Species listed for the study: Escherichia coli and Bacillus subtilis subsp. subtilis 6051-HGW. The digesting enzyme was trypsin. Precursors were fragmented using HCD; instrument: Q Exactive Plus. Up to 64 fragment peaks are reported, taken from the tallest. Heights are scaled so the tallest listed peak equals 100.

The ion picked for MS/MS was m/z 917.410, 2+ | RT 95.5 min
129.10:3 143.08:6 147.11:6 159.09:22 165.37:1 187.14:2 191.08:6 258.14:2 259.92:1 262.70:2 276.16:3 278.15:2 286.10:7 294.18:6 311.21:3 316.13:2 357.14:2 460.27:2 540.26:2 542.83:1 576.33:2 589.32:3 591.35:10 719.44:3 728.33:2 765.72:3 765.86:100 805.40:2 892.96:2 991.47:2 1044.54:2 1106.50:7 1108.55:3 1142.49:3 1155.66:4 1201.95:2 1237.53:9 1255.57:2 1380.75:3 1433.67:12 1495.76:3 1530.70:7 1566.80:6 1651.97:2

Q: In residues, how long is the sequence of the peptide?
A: Its length is 16 residues.

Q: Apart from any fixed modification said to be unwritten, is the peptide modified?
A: No, none.

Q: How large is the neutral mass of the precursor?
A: Mass (neutral) 1832.805 Da, computed as (m/z − 1.00728) × 2.

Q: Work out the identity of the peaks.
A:
m/z 147.11: y1 +K
m/z 276.16: y2 +E
m/z 460.27: y4 +AI
m/z 589.32: y5 +E
m/z 805.40: y7 +TD
m/z 991.47: y8 +W
m/z 1106.50: y9 +D
m/z 1237.53: y10 +M
m/z 1433.67: y12 +PV
m/z 1530.70: y13 +P
m/z 765.86: y13++
m/z 728.33: b7
m/z 129.10: y1-H2O
m/z 258.14: y2-H2O
m/z 286.10: b3-H2O
m/z 294.18: PPV internal
m/z 159.09: immonium W

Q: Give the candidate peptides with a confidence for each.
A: DSTPPVMDWTDEAIEK
Confidence in the match: 99%

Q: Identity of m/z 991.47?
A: The peak at m/z 991.47 belongs to y8, i.e. the last 8 residues (WTDEAIEK), charge 1+.

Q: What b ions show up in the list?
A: b7.

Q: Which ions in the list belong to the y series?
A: y1, y2, y4, y5, y7, y8, y9, y10, y12 and y13.